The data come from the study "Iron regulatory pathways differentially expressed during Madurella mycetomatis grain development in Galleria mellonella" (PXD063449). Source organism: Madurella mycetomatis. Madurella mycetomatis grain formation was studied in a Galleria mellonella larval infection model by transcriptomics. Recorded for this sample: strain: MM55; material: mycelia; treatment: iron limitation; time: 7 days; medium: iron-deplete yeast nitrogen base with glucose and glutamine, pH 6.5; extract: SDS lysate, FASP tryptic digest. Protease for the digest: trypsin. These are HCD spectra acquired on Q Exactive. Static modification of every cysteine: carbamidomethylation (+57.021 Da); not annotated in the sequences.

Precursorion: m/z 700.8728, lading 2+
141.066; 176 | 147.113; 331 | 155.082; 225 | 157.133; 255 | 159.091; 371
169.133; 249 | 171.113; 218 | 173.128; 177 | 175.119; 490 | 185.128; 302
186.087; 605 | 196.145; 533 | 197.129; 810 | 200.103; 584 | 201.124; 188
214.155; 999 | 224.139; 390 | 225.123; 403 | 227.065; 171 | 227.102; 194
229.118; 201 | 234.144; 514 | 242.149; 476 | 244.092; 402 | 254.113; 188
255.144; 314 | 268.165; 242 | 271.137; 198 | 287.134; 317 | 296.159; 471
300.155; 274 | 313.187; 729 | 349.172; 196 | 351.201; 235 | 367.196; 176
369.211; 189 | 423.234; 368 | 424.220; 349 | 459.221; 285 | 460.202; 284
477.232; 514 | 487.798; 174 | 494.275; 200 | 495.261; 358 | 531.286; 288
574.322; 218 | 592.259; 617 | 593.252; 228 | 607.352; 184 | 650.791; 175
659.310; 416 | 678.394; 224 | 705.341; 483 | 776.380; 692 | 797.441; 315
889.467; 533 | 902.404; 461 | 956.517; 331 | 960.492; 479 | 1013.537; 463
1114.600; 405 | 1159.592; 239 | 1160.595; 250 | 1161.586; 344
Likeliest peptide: QLAQALALDQDSK (confidence 99%)
Chemical formula: C59H101N17O22 | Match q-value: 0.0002 | Protein: Clustered mitochondria protein homolog (CLU1, A0A175VY37) | Residues: 1144-1156 | Protein's organism: Madurella mycetomatis | Measured neutral mass: 1399.731 Da | Order taken from the database: Q1-L2
Peaks accounted for:
  147.113 y(1) +K
  234.144 y(2) +S
  349.172 y(3) +D
  477.232 y(4) +Q
  592.259 y(5) +D
  705.341 y(6) +L
  776.380 y(7) +A
  889.467 y(8) +L
  960.492 y(9) +A
  1159.592 y(11) +AQ
  242.149 b(2) +QL
  313.187 b(3) +A
  459.221 y(4)-H2O
  460.202 y(4)-NH3
  224.139 b(2)-H2O
  225.123 b(2)-NH3
  296.159 b(3)-NH3
  423.234 b(4)-H2O
  424.220 b(4)-NH3
  494.275 b(5)-H2O
  495.261 b(5)-NH3
  607.352 b(6)-H2O
  678.394 b(7)-H2O
  214.155 a(2)
  157.133 int(LA-CO)
  185.128 int(LA)
  200.103 int(AQ)
  201.124 int(LD-CO)
  229.118 int(LD)
  244.092 int(DQ)
  300.155 int(ALD)
  1160.595 y(11) isotope